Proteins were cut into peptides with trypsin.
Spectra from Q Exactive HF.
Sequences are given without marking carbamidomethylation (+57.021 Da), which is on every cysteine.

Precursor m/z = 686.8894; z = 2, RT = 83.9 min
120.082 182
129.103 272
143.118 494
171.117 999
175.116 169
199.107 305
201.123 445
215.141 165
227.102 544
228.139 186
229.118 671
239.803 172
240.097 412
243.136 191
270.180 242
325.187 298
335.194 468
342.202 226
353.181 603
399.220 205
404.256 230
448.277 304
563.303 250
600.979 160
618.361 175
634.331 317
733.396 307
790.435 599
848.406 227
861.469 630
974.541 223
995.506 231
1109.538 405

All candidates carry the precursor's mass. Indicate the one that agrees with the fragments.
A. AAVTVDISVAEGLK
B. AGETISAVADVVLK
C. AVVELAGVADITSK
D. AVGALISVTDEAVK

The answer is C.

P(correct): 99%
Ions assigned:
ion	m/z
y1-H2O	129.103
a2	143.118
b3	270.180
y3	335.194
internal VEL	342.202
b4	399.220
y4	448.277
y5	563.303
y6	634.331
y7	733.396
y8	790.435
y9	861.469
y10	974.541